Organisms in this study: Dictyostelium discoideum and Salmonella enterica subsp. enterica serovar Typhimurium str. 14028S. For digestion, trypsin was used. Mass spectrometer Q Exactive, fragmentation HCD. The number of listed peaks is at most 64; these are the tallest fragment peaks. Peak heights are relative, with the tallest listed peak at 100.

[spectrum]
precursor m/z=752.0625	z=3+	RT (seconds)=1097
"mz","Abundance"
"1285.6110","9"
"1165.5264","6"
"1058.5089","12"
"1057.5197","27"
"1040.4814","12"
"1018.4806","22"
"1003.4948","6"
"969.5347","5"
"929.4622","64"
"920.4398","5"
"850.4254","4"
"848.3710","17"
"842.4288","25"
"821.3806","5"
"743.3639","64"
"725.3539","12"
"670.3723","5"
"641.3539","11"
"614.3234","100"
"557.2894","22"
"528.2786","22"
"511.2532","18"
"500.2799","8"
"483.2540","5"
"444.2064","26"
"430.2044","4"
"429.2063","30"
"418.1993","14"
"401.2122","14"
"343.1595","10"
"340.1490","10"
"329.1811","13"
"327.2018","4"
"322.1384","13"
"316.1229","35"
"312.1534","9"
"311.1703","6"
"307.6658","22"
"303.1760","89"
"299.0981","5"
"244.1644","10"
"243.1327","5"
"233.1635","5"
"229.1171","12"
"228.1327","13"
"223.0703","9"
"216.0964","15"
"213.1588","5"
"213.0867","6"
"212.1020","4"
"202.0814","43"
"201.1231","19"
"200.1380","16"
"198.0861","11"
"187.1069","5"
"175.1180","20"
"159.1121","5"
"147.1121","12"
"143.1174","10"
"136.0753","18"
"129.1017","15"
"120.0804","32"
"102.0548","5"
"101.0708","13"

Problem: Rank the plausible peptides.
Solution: SNNLVITNIDIQSVEPVDQR 99%

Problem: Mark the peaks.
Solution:
175.1180,y1 +R
303.1760,y2 +Q
418.1993,y3 +D
614.3234,y5 +PV
307.6658,y5(2+)
743.3639,y6 +E
842.4288,y7 +V
929.4622,y8 +S
1057.5197,y9 +Q
202.0814,b2 +SN
316.1229,b3 +N
429.2063,b4 +L
528.2786,b5 +V
641.3539,b6 +I
969.5347,b9 +TNI
725.3539,y6-H2O
1040.4814,y9-NH3
299.0981,b3-NH3
511.2532,b5-NH3
401.2122,a4
500.2799,a5
159.1121,int. SV-CO
187.1069,int. SV
198.0861,int. TN-H2O
200.1380,int. NL-CO
201.1231,int. ID-CO
213.1588,int. LV
216.0964,int. TN
228.1327,int. NL
229.1171,int. ID
311.1703,int. ITN-H2O
312.1534,int. PVD
327.2018,int. NLV
329.1811,int. ITN
343.1595,int. NID
444.2064,int. TNID
101.0708,imm Q
102.0548,imm E

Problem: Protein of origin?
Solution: Major vault protein alpha (mvpA, P34118, Dictyostelium discoideum), residues 604 to 623.

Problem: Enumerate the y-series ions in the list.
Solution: y1, y2, y3, y5, y6, y7, y8 and y9.

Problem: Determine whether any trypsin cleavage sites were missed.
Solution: It has none.

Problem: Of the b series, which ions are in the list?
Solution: b2, b3, b4, b5, b6 and b9.